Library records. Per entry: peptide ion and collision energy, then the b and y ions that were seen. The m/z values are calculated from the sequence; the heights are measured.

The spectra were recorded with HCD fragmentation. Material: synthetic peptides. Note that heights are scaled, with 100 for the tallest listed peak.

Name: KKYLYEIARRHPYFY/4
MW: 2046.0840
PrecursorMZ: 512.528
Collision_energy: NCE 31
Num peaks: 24
129.102 35 b2++
182.081 100 y1
257.197 4 b2
267.176 1 b4++
329.150 13 y2
348.708 1 b5++
413.229 4 b6++
420.261 3 b3
519.300 1 b12+++
533.345 3 b4
543.284 1 y12+++
555.286 11 y8++
573.654 20 b13+++
589.266 2 y4
611.828 32 y9++
622.677 15 b14+++
640.337 5 y14+++
661.391 2 b10++
676.349 61 y10++
757.881 25 y11++
814.423 6 y12++
825.451 6 b6
859.978 2 b13++
895.954 4 y13++

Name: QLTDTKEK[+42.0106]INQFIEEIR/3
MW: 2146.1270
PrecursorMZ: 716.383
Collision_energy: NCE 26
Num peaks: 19
175.119 8 y1
242.150 18 b2
288.203 16 y2
417.246 5 y3
524.775 4 y8++
546.288 41 y4
659.372 58 y5
671.354 3 b11++
794.938 3 y12++
806.441 54 y6
816.410 11 b7
845.462 23 y13++
902.976 23 y14++
934.499 21 y7
953.499 100 y15++
1010.042 9 y16++
1048.542 39 y8
1099.599 4 b9
1161.626 7 y9

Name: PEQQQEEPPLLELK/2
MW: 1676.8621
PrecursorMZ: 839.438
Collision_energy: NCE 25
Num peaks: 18
227.103 13 b2
260.197 20 y2
355.161 27 b3
389.239 13 y3
483.220 20 b4
502.324 13 y4
611.278 20 b5
726.391 20 y12++
740.321 13 b6
809.513 100 y7
869.364 53 b7
938.556 27 y8
1067.598 27 y9
1176.553 13 b10
1195.657 27 y10
1289.637 13 b11
1323.715 20 y11
1418.680 7 b12

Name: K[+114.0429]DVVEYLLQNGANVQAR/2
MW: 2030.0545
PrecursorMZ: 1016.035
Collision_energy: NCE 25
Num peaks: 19
175.119 20 y1
246.156 35 y2
358.172 39 b2
374.215 44 y3
457.241 67 b3
473.283 26 y4
556.309 90 b4
587.326 28 y5
685.352 66 b5
715.385 71 y7
829.427 59 y8
848.415 49 b6
957.486 100 y9
961.499 82 b7
1070.570 65 y10
1074.583 64 b8
1183.654 27 y11
1202.642 31 b9
1346.718 31 y12

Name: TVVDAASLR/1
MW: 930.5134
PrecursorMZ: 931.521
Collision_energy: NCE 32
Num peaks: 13
175.119 25 y1
201.123 12 b2
288.203 4 y2
300.192 2 b3
375.235 4 y3
415.219 6 b4
446.272 3 y4
486.256 6 b5
517.309 100 y5
557.293 5 b6
632.336 3 y6
644.325 3 b7
830.473 2 y8

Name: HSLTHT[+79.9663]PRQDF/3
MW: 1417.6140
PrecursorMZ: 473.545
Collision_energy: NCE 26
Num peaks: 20
166.086 14 y1
225.098 13 b2
281.113 4 y2
288.648 30 b5++
331.666 8 y5++
338.182 4 b3
379.155 51 b6++
409.172 3 y3
439.230 14 b4
490.703 5 y7++
505.732 8 b8++
541.227 4 y8++
565.273 3 y4
569.761 7 b9++
576.289 10 b5
597.769 5 y9++
627.275 13 b10++
641.285 20 y10++
662.326 100 y5
843.340 3 y6

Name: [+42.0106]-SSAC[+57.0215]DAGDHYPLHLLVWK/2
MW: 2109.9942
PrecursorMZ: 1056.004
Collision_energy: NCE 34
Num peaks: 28
147.113 14 y1
217.082 3 b2
288.119 23 b3
333.192 71 y2
432.261 24 y3
448.150 6 b4
545.345 19 y4
563.177 5 b5
634.214 6 b6
653.377 3 y10++
658.429 10 y5
727.294 100 b13++
774.920 6 y13++
783.836 51 b14++
795.488 8 y6
840.378 27 b15++
889.912 9 b16++
912.448 4 y15++
943.321 31 b9
1005.624 25 y8
1106.384 28 b10
1168.688 9 y9
1203.437 3 b11
1305.747 4 y10
1316.521 31 b12
1453.580 10 b13
1566.664 5 b14
1679.748 4 b15

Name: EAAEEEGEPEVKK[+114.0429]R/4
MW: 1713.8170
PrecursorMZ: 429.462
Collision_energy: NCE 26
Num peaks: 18
175.119 1 y1
201.087 9 b2
272.124 2 b3
290.843 10 y6+++
322.714 1 y4++
387.235 1 y5++
401.167 4 b4
435.761 100 y6++
500.283 3 y7++
528.793 46 y8++
530.209 6 b5
545.352 3 y3
593.315 9 y9++
644.420 4 y4
657.836 2 y10++
716.273 2 b7
773.463 3 y5
870.516 4 y6

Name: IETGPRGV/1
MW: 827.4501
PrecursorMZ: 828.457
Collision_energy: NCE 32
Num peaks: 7
243.134 5 b2
401.203 2 b4
428.262 8 y4
485.283 9 y5
586.331 100 y6
654.357 24 b6
711.378 5 b7

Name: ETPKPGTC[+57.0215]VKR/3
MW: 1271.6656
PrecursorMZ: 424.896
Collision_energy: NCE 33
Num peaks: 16
175.119 14 y1
231.098 5 b2
281.660 3 y4++
303.214 10 y2
332.184 4 y5++
360.695 4 y6++
402.282 12 y3
409.221 100 y7++
473.269 19 y8++
521.795 8 y9++
562.313 14 y4
572.319 3 y10++
663.361 7 y5
720.382 22 y6
817.435 92 y7
945.530 2 y8

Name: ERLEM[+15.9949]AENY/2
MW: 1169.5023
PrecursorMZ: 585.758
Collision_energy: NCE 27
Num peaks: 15
182.081 42 y1
286.151 7 b2
296.124 44 y2
338.160 11 b5++
373.679 12 b6++
399.235 4 b3
425.167 2 y3
438.200 16 b7++
495.221 6 b8++
496.204 6 y4
528.278 21 b4
675.313 36 b5
746.350 52 b6
875.393 100 b7
989.436 51 b8

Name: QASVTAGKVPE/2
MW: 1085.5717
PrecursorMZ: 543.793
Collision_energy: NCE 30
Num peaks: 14
148.060 1 y1
200.103 14 b2
245.113 100 y2
287.135 6 b3
344.182 8 y3
386.203 1 b4
529.298 6 y5
600.335 9 y6
701.383 15 y7
743.405 3 b8
800.451 2 y8
842.473 11 b9
887.483 7 y9
958.520 3 y10

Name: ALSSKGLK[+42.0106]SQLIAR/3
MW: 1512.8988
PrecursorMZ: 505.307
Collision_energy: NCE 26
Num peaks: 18
175.119 1 y1
185.128 12 b2
246.156 3 y2
359.240 7 y3
414.253 1 b8++
429.264 1 y7++
472.324 9 y4
578.364 6 y10++
600.383 4 y5
621.880 7 y11++
657.393 3 b7
665.396 100 y12++
670.401 2 b13++
687.415 11 y6
721.938 5 y13++
827.499 2 b8
857.520 2 y7
1027.626 4 y9